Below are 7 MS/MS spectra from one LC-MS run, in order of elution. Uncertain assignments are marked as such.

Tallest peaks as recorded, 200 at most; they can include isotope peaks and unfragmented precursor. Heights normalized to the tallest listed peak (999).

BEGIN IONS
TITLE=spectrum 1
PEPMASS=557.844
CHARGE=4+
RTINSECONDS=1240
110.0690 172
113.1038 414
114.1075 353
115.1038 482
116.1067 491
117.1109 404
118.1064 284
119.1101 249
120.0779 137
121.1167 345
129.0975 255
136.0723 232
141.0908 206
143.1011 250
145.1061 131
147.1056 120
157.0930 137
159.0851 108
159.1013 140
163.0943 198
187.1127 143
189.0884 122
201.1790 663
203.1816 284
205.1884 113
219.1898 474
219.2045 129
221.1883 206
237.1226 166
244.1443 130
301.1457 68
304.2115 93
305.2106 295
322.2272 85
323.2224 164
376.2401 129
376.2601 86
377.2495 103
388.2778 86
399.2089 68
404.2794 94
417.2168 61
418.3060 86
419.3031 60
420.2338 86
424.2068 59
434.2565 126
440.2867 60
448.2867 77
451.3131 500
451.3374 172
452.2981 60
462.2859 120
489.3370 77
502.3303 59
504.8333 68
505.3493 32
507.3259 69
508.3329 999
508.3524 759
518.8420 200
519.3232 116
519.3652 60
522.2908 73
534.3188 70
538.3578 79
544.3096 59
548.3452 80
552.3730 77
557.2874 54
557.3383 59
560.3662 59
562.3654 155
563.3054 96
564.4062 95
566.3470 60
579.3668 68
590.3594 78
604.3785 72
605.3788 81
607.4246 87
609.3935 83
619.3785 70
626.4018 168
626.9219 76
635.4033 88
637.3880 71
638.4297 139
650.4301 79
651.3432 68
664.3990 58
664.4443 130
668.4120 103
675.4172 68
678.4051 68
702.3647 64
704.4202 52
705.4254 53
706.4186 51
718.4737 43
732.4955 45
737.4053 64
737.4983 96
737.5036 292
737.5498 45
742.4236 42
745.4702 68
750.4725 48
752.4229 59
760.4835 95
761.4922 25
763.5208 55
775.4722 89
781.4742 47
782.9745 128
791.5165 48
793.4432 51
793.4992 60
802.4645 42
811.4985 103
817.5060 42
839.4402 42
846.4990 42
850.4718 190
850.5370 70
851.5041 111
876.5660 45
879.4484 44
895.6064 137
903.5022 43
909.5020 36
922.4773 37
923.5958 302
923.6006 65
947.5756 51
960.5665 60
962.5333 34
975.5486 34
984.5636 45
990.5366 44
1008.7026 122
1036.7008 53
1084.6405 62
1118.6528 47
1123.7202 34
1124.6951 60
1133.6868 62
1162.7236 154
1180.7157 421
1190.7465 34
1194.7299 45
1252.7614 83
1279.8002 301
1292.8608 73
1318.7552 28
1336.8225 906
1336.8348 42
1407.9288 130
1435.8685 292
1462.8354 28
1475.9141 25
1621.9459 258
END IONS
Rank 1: (itraq8)-K(itraq8)WISGVGVEGVGK(itraq8)
Match confidence: 99%
Chemical formula: C81[13C]21H170N25[15N]3O26; Bond coverage: 12 of 12; Observed mass: 2227.347 Da; Order taken from the database: none
Peak identities: 113.1038 = reporter | 114.1075 = reporter | 115.1038 = reporter | 116.1067 = reporter | 117.1109 = reporter | 118.1064 = reporter | 119.1101 = reporter | 121.1167 = reporter | 304.2115 = y(3)++ | 305.2106 = intact tag | 451.3131 = y(1)+ | 508.3329 = y(2)+ | 518.8420 = b(3)++ | 562.3654 = b(4)++ | 737.5036 = b(1)+ | 775.4722 = y(5)-H2O+ | 782.9745 = b(9)++ | 802.4645 = b(10)-H2O++ | 895.6064 = a(2)+ | 923.5958 = b(2)+ | 1123.7202 = b(4)+ | 1162.7236 = b(5)-H2O+ | 1180.7157 = b(5)+ | 1279.8002 = b(6)+ | 1336.8225 = b(7)+ | 1435.8685 = b(8)+ | 1621.9459 = b(10)+

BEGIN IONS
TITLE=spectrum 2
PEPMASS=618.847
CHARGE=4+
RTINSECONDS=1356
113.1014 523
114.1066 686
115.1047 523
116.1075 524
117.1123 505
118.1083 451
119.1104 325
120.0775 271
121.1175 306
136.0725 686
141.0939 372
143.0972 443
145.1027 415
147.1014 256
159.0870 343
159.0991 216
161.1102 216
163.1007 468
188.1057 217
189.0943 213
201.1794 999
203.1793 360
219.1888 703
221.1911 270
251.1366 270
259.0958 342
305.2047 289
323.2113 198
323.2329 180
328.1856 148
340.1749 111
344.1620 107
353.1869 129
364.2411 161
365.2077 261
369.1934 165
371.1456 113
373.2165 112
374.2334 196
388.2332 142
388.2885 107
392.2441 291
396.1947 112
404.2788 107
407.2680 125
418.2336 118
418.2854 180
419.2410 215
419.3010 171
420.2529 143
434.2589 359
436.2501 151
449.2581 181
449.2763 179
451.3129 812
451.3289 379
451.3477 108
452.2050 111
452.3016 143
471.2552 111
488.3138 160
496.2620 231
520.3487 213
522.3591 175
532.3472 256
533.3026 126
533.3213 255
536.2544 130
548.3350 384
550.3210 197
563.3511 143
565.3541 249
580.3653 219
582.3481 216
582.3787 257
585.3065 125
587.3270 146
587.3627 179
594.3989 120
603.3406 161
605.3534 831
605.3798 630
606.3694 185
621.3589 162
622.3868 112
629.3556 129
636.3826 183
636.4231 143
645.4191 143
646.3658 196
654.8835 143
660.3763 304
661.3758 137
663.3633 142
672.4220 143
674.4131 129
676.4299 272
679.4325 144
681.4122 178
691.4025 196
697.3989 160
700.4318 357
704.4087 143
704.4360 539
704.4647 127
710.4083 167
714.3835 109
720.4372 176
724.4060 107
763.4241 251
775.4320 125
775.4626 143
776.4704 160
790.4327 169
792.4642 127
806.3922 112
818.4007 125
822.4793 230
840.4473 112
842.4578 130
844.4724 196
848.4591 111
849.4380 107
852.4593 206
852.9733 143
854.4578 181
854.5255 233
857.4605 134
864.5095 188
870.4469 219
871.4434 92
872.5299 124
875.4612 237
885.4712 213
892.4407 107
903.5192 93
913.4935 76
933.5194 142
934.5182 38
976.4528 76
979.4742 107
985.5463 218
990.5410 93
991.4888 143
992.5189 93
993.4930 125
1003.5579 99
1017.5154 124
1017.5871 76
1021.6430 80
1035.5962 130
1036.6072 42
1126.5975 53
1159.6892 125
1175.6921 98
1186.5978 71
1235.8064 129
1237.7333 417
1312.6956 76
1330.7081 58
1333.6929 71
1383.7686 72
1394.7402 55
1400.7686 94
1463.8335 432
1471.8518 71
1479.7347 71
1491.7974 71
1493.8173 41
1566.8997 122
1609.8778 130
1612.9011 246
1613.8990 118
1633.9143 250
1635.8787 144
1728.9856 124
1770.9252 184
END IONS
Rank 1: (itraq8)-SGVGVASM(ox)GVMRPELVMK(itraq8)
Match confidence: 50%
Alternative assignments: (itraq8)-SGVGVASMGVM(ox)RPELVMK(itraq8) - 35%; (itraq8)-SGVGVASMGVMRPELVM(ox)K(itraq8) - 10%
These differ only in where the modification sits.
Observed mass: 2471.359 Da
Peak identities (first sequence): 113.1014 = reporter | 114.1066 = reporter | 115.1047 = reporter | 116.1075 = reporter | 117.1123 = reporter | 118.1083 = reporter | 119.1104 = reporter | 121.1175 = reporter | 392.2441 = b(1)+ | 449.2581 = b(2)+ | 451.3129 = y(1)+ | 520.3487 = a(3)+ | 548.3350 = b(3)+ | 582.3481 = y(2)+ | 605.3534 = b(4)+ | 676.4299 = a(5)+ | 681.4122 = y(3)+ | 704.4360 = b(5)+ | 775.4626 = b(6)+ | 840.4473 = y(12)-H2O++ | 844.4724 = b(7)-H2O+ | 849.4380 = y(12)++ | 1003.5579 = y(6)-NH3+ | 1159.6892 = y(7)-NH3+ | 1463.8335 = y(10)+

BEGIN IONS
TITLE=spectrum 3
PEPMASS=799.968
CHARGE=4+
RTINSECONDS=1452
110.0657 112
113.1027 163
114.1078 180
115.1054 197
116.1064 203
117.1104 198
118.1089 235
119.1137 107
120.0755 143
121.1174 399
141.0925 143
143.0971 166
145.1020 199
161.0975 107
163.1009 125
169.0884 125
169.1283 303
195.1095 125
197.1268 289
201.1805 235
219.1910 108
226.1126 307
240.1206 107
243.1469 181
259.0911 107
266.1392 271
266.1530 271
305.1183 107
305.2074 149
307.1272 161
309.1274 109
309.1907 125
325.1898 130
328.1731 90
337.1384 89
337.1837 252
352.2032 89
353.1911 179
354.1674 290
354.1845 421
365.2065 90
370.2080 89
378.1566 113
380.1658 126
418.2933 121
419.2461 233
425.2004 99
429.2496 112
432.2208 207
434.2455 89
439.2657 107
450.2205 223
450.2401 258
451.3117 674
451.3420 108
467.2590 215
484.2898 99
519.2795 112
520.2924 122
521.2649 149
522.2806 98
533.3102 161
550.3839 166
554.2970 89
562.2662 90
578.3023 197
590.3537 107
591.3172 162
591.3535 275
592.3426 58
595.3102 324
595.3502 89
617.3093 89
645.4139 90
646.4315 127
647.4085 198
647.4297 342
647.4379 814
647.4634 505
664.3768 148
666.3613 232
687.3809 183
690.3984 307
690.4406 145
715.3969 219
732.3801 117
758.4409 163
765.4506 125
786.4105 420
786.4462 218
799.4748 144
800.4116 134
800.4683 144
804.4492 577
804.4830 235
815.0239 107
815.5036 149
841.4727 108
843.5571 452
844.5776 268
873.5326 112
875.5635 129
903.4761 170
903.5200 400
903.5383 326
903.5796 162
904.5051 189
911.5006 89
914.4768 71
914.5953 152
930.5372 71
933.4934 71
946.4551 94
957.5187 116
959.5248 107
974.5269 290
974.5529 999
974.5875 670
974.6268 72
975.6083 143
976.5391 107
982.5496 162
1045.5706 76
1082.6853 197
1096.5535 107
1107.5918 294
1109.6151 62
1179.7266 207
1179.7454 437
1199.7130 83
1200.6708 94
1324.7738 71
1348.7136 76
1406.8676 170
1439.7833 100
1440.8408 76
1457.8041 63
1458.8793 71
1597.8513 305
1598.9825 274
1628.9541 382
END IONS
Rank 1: (itraq8)-NTAVNVAPQQLQPPAPSPPAAPVPVK(itraq8)
Match confidence: 90%
Chemical formula: C131[13C]14H238N38[15N]2O40; Bond coverage: 11 of 25; Observed mass: 3195.843 Da; Order taken from the database: N1-N5, P8-Q12, P13-S17, P19-A20, P22-V23
Peak identities: 113.1027 = reporter | 114.1078 = reporter | 115.1054 = reporter | 116.1064 = reporter | 117.1104 = reporter | 118.1089 = reporter | 119.1137 = reporter | 121.1174 = reporter | 337.1837 = int. PPAA | 370.2080 = int. QQL | 451.3117 = y(1)+ | 467.2590 = int. PQQL | 533.3102 = int. PPAAPV | 550.3839 = y(2)+ | 647.4379 = y(3)+ | 786.4462 = b(5)-H2O+ | 804.4492 = b(5)+ | 843.5571 = y(5)+ | 903.5200 = b(6)+ | 914.5953 = y(6)+ | 957.5187 = b(7)-NH3+ | 974.5529 = b(7)+ | 1082.6853 = y(8)+ | 1179.7454 = y(9)+ | 1628.9541 = y(14)+

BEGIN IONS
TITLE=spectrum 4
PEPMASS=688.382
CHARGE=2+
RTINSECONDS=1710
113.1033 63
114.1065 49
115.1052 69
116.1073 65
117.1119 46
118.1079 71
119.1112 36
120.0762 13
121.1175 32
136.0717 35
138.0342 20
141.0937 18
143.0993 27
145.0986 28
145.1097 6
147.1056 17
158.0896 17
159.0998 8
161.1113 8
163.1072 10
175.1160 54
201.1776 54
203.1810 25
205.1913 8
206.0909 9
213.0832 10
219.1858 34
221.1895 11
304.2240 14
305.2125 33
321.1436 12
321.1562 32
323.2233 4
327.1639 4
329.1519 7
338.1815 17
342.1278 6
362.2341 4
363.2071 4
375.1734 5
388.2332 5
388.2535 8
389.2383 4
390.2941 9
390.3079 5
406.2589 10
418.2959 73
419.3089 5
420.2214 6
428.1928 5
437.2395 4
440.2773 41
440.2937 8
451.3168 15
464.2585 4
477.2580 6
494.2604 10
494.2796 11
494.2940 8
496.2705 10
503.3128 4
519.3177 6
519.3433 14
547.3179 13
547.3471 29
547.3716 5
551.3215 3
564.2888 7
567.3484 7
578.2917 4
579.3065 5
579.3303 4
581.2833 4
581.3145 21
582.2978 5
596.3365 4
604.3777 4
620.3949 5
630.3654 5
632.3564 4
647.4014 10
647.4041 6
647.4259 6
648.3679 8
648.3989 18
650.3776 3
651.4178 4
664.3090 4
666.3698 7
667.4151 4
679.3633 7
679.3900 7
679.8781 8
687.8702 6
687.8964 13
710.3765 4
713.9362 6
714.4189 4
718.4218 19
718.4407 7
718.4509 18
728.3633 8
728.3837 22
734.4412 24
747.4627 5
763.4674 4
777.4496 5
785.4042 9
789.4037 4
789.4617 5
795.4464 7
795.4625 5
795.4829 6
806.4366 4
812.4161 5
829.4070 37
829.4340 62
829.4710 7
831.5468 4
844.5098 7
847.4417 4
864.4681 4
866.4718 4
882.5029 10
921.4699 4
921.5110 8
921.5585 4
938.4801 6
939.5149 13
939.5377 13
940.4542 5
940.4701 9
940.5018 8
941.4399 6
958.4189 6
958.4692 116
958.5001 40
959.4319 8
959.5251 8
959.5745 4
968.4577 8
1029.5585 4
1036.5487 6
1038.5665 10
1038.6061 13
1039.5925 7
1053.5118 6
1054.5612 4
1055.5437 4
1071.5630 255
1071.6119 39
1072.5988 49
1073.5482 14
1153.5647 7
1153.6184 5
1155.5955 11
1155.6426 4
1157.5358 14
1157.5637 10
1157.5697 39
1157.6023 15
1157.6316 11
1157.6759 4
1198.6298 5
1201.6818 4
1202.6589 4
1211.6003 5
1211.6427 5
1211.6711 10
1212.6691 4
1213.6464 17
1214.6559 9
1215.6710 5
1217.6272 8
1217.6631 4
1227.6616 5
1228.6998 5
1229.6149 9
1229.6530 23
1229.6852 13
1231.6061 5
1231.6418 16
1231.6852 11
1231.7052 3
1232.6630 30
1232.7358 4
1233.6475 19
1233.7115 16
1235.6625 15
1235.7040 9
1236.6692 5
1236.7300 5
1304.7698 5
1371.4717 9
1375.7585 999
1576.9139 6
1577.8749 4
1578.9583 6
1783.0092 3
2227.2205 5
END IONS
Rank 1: (itraq8)-LETFSGVYR
Match confidence: 99%
Chemical formula: C56[13C]7H98N15[15N]O18; Bond coverage: 8 of 8; Taxon: Arachis hypogaea; Observed mass: 1374.749 Da; Order taken from the database: none
Peak identities: 113.1033 = reporter | 114.1065 = reporter | 115.1052 = reporter | 116.1073 = reporter | 117.1119 = reporter | 118.1079 = reporter | 119.1112 = reporter | 121.1175 = reporter | 158.0896 = y(1)-NH3+ | 175.1160 = y(1)+ | 305.2125 = intact tag | 321.1562 = y(2)-NH3+ | 338.1815 = y(2)+ | 390.3079 = a(1)+ | 418.2959 = b(1)+ | 420.2214 = y(3)-NH3+ | 477.2580 = y(4)-NH3+ | 494.2796 = y(4)+ | 519.3433 = a(2)+ | 547.3471 = b(2)+ | 564.2888 = y(5)-NH3+ | 581.3145 = y(5)+ | 620.3949 = a(3)+ | 648.3989 = b(3)+ | 679.3900 = prec-H2O++ | 679.8781 = prec-NH3++ | 710.3765 = y(6)-H2O+ | 728.3837 = y(6)+ | 777.4496 = b(4)-H2O+ | 795.4625 = b(4)+ | 829.4070 = y(7)+ | 864.4681 = b(5)-H2O+ | 882.5029 = b(5)+ | 921.5110 = b(6)-H2O+ | 939.5149 = b(6)+ | 940.4542 = y(8)-H2O+ | 941.4399 = y(8)-NH3+ | 958.4692 = y(8)+ | 1038.5665 = b(7)+ | 1375.7585 = prec+

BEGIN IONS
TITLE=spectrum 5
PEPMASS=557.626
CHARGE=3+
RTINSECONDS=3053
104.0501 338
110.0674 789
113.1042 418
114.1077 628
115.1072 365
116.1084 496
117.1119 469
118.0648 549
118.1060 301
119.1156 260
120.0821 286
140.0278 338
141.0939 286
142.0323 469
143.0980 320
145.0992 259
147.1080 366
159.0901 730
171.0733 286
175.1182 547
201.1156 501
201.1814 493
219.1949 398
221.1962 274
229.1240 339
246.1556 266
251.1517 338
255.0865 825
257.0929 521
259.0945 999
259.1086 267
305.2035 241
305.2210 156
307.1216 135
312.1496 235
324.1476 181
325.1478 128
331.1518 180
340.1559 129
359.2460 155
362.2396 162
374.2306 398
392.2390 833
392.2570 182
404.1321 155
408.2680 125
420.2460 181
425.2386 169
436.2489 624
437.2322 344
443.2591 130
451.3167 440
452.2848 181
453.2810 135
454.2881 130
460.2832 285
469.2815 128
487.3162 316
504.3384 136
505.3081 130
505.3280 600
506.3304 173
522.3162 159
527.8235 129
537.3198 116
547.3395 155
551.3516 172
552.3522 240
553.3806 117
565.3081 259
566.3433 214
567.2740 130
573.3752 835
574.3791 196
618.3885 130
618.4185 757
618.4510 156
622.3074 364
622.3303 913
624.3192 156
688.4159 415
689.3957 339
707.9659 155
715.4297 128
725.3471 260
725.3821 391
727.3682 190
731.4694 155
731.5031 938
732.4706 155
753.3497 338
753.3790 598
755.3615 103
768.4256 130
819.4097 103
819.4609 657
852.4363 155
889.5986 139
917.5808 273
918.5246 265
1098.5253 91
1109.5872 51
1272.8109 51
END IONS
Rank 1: (itraq8)-MEGMVMDLTLAR
Match confidence: 99%
Chemical formula: C63[13C]7H123N18[15N]O21S3; Bond coverage: 9 of 11; Observed mass: 1669.856 Da; Order taken from the database: E2-G3, M6-D7
Peak identities: 104.0501 = Imm-M | 113.1042 = reporter | 114.1077 = reporter | 115.1072 = reporter | 116.1084 = reporter | 117.1119 = reporter | 118.1060 = reporter | 119.1156 = reporter | 175.1182 = y(1)+ | 246.1556 = y(2)+ | 359.2460 = y(3)+ | 436.2489 = b(1)+ | 443.2591 = y(4)-NH3+ | 460.2832 = y(4)+ | 573.3752 = y(5)+ | 574.3791 = y(5)+ isotope | 622.3074 = b(3)+ | 753.3497 = b(4)+ | 852.4363 = b(5)+ | 918.5246 = y(8)+

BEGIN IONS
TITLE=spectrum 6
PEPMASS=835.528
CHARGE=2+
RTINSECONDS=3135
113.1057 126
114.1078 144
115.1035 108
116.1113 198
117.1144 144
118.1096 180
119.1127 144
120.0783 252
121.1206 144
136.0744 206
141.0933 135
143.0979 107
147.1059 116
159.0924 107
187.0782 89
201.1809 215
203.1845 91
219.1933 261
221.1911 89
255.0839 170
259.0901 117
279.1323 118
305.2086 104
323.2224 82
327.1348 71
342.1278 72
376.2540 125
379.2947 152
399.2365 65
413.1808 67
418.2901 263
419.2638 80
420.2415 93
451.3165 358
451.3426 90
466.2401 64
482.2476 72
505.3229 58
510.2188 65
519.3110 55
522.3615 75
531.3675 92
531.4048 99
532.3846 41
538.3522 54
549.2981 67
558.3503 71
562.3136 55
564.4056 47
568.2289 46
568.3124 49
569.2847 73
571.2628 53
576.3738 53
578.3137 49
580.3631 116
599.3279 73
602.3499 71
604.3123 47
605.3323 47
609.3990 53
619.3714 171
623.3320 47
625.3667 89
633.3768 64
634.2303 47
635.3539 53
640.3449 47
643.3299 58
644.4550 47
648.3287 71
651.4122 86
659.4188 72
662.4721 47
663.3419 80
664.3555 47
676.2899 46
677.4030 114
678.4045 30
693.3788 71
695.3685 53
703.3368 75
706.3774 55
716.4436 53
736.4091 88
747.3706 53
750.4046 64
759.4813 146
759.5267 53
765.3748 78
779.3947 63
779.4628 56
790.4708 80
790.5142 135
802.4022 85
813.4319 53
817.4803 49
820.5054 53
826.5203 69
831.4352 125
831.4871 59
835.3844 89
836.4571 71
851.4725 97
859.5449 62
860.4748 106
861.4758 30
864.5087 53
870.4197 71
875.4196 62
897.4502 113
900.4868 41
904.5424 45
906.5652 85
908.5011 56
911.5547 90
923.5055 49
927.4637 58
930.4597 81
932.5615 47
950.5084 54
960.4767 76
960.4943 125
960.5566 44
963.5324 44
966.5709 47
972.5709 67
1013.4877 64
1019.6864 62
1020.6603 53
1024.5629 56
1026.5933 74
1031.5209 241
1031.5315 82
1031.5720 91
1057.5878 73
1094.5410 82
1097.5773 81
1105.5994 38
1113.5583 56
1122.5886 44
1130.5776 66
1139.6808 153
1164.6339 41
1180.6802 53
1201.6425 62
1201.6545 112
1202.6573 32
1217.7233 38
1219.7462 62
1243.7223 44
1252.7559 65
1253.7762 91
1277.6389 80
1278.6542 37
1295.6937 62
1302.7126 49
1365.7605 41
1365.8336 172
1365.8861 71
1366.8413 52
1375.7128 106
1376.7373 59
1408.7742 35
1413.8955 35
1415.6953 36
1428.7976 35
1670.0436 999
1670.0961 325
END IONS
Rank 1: (itraq8)-LIIDFIAEK(itraq8)
Match confidence: 90%
Chemical formula: C65[13C]14H132N16[15N]2O20; Bond coverage: 8 of 8; Observed mass: 1669.041 Da; Order taken from the database: none
Peak identities: 113.1057 = reporter | 114.1078 = reporter | 115.1035 = reporter | 116.1113 = reporter | 117.1144 = reporter | 118.1096 = reporter | 119.1127 = reporter | 121.1206 = reporter | 418.2901 = b(1)+ | 451.3165 = y(1)+ | 580.3631 = y(2)+ | 633.3768 = y(3)-H2O+ | 651.4122 = y(3)+ | 759.4813 = b(4)+ | 826.5203 = prec-H2O++ | 906.5652 = b(5)+ | 911.5547 = y(5)+ | 1026.5933 = y(6)+ | 1139.6808 = y(7)+ | 1219.7462 = b(8)+ | 1252.7559 = y(8)+ | 1670.0436 = prec+

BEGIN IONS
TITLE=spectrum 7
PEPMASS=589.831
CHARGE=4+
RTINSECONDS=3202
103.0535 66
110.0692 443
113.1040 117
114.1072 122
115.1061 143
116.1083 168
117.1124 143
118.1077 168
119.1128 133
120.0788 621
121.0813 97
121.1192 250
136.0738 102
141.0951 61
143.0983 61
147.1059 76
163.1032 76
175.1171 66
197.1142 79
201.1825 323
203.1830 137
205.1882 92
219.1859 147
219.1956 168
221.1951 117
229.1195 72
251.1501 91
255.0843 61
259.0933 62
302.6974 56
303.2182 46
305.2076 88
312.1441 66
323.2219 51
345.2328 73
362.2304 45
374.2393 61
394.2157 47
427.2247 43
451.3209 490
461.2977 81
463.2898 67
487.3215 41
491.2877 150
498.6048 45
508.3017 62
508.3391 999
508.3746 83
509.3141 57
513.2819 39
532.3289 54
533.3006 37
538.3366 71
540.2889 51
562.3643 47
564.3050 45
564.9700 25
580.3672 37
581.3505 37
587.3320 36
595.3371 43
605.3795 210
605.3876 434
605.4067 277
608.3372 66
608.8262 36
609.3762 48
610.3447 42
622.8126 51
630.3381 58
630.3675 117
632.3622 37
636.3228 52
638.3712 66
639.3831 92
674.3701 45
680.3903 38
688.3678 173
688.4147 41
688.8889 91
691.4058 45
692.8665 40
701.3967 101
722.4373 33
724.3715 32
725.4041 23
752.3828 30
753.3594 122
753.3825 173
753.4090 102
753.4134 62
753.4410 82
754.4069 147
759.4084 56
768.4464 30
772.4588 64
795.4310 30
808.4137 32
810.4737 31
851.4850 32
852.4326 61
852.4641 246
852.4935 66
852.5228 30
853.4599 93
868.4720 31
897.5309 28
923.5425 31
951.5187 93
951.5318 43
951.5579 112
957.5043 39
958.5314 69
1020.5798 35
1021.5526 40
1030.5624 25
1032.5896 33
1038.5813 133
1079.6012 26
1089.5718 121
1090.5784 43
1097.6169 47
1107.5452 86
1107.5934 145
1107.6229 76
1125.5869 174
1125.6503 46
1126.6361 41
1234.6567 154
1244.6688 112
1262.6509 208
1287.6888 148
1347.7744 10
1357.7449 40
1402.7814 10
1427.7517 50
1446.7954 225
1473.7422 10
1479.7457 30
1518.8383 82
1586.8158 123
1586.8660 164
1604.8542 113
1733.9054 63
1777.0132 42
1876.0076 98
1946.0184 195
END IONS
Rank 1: (itraq8)-WFDVVSSHLAASFPGK(itraq8)
Match confidence: 99%
Chemical formula: C97[13C]14H166N26[15N]2O28; Bond coverage: 14 of 15; Taxon: Arachis hypogaea; Observed mass: 2355.295 Da; Order taken from the database: none
Peak identities: 110.0692 = Imm-H | 113.1040 = reporter | 114.1072 = reporter | 115.1061 = reporter | 116.1083 = reporter | 117.1124 = reporter | 118.1077 = reporter | 119.1128 = reporter | 121.1192 = reporter | 251.1501 = int. HL | 451.3209 = y(1)+ | 463.2898 = a(1)+ | 491.2877 = b(1)+ | 508.3391 = y(2)+ | 605.3876 = y(3)+ | 622.8126 = b(8)-H2O++ | 638.3712 = b(2)+ | 688.3678 = b(9)++ | 725.4041 = a(3)+ | 753.3825 = b(3)+ | 759.4084 = b(11)++ | 852.4641 = b(4)+ | 853.4599 = b(4)+ isotope | 951.5187 = b(5)+ | 1107.5934 = b(7)-H2O+ | 1125.5869 = b(7)+ | 1234.6567 = a(8)+ | 1262.6509 = b(8)+ | 1357.7449 = b(9)-H2O+ | 1446.7954 = b(10)+ | 1586.8158 = b(12)-H2O+ | 1586.8660 = y(13)-NH3+ | 1604.8542 = b(12)+ | 1733.9054 = b(13)-H2O+

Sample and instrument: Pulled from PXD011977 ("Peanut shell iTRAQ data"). Taxon: Arachis hypogaea. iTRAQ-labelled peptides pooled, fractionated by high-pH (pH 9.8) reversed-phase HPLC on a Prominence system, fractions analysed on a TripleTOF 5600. Sample conditions: run type: fraction series; material: shell; extract: high-pH reversed-phase peptide fraction; itraq channels: mixed treatment conditions. Digestion was done with trypsin. Instrument of acquisition: TripleTOF 5600.